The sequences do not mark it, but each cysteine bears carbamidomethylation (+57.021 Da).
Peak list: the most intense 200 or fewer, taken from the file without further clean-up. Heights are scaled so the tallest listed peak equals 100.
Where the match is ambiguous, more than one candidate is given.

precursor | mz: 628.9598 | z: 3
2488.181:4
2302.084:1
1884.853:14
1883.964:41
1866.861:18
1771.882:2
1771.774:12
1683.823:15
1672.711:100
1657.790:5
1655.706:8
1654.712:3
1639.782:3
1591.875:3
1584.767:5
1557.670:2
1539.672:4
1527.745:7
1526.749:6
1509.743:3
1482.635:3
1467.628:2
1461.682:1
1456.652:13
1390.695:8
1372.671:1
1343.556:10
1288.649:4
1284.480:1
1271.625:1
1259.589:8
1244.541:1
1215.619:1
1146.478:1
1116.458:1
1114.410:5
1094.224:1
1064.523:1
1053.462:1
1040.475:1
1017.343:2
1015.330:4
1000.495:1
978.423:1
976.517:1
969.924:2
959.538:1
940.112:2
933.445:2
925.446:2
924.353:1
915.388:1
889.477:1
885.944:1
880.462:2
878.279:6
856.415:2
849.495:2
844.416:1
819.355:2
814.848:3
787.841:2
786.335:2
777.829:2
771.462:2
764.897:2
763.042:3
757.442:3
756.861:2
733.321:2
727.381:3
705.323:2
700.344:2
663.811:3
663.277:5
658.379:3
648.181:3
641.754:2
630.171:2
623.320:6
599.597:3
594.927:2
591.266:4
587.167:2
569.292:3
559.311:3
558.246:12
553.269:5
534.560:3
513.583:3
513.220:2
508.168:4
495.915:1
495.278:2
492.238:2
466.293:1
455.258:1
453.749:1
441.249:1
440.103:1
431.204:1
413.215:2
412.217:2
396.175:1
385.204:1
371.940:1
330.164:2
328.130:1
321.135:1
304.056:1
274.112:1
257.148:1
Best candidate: LVTDLTKVHTECCHGD - confident
PTMs: only the fixed ones
Formula: C77H125N23O28S2
Bond coverage: 10 of 15
Organism: Homo sapiens
Termini: one end was not made by the enzyme
Order not shown by the fragments: T6-K7, T10-E11, H14-D16
Matched peaks:
m/z 328.13: y3
m/z 508.17: y8++
m/z 558.25: y14+++
m/z 587.17: int. ECCH
m/z 591.27: y15+++
m/z 648.18: y5
m/z 663.28: y11-H2O++
m/z 771.46: b7
m/z 777.83: y13-NH3++
m/z 786.34: y13++
m/z 878.28: y7
m/z 1015.33: y8
m/z 1114.41: y9
m/z 1343.56: y11
m/z 1456.65: y12
m/z 1654.71: y14-H2O
m/z 1655.71: y14-NH3
m/z 1672.71: y14
m/z 1771.77: y15
m/z 1884.85: precursor

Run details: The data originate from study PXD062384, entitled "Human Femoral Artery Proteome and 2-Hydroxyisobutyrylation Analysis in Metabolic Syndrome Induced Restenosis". Source species: Homo sapiens. Proteins were cut into peptides with trypsin. Measurements were performed with timsTOF Pro as the instrument. Fragments with a clear isotope pattern were recalculated as singly charged ions.